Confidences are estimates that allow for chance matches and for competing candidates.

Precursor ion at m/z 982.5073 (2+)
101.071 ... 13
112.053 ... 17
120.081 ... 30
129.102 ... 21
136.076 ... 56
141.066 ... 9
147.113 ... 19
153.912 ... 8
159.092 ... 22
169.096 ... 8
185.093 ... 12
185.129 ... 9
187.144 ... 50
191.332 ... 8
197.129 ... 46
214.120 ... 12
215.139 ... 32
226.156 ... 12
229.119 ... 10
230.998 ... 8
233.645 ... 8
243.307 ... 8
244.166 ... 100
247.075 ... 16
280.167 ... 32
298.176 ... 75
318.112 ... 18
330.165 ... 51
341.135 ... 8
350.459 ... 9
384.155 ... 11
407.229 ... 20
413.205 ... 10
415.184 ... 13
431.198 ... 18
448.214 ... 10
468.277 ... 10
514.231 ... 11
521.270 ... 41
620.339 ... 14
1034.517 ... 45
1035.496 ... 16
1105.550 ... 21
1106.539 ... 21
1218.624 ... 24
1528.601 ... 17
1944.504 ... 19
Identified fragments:
| m/z | ion |
|---|---|
| 147.113 | y1+ +K |
| 244.166 | y2+ +P |
| 407.229 | y3+ +Y |
| 521.270 | y4+ +N |
| 620.339 | y5+ +V |
| 1034.517 | y9+ |
| 1105.550 | y10+ +A |
| 1218.624 | y11+ +L |
| 215.139 | b2+ +IT |
| 129.102 | y1-H2O+ |
| 226.156 | y2-H2O+ |
| 197.129 | b2-H2O+ |
| 298.176 | b3-H2O+ |
| 187.144 | a2+ |
| 185.129 | internal AL |
| 214.120 | internal VN |
| 229.119 | internal ID |
| 247.075 | internal DM |
| 318.112 | internal DMA |
| 330.165 | internal TID |
| 415.184 | internal GVEE |
| 431.198 | internal IDMA |
| 136.076 | imm(Y) |
Peptide call: ITTIDMALAGVEEVNYPK [0.99]
Modifications: none
Bond coverage: 9 of 17
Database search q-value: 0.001
Cleavage: one end was not made by the enzyme

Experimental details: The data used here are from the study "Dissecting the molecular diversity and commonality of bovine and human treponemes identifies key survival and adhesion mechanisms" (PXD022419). The protease used was trypsin. The instrument was Q Exactive.